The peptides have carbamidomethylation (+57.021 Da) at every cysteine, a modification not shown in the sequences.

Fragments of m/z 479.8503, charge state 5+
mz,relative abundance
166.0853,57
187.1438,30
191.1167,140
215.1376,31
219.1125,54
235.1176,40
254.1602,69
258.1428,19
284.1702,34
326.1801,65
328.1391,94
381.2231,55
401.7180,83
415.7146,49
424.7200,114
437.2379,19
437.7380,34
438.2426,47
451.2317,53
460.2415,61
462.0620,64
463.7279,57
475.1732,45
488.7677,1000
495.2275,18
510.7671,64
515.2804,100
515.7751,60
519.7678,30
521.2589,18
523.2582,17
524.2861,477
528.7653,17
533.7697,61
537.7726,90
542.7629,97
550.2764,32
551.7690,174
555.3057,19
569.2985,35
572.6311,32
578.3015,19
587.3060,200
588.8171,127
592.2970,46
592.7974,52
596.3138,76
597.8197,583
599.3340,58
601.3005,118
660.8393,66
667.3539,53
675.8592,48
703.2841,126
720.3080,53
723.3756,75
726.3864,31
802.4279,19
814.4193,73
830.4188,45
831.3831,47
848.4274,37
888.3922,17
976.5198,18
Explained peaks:
- internal LT-CO, 187.14
- y3++, 191.12
- internal LT, 215.14
- internal FA, 219.11
- internal PH, 235.12
- internal PR, 254.16
- internal TGV, 258.14
- y2, 284.17
- y9+++, 326.18
- b2, 328.14
- y3, 381.22
- y4, 438.24
- b7-H2O++, 463.73
- b3, 475.17
- y9++, 488.77
- y10-H2O++, 515.28
- y10-NH3++, 515.78
- b8++, 523.26
- y10++, 524.29
- b9-H2O++, 542.76
- b9++, 551.77
- y11-H2O++, 588.82
- b10-H2O++, 592.30
- b10-H2O++ isotope, 592.80
- internal PRPSTG, 596.31
- y11++, 597.82
- b10++, 601.30
- y13-NH3++, 667.35
- y13++, 675.86
- b5, 703.28
- y7, 723.38
- y14++, 726.39
- b6, 831.38
- y9, 976.52
Peptide candidates:
- HW(+3.99)M(+15.99)LDKLTGVFAPRPSTGPHK - good
Mods: oxidation to kynurenine on W2 and oxidation on M3 | Molecular formula: C108H167N31O29S | Calculated monoisotopic mass: 2394.2267 Da | Mass error: -4.8 ppm | Explained intensity: 73% | Bond coverage: 14 of 20 | Organism: Mus musculus | Residues whose order the peaks leave open: H1-W2, L4-D5, P13-R14, P15-T17, H20-K21

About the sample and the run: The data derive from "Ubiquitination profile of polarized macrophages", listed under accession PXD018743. Source organism: Mus musculus. Proteolysis: trypsin. Mass spectrometer: Q Exactive. Fragmentation method: HCD.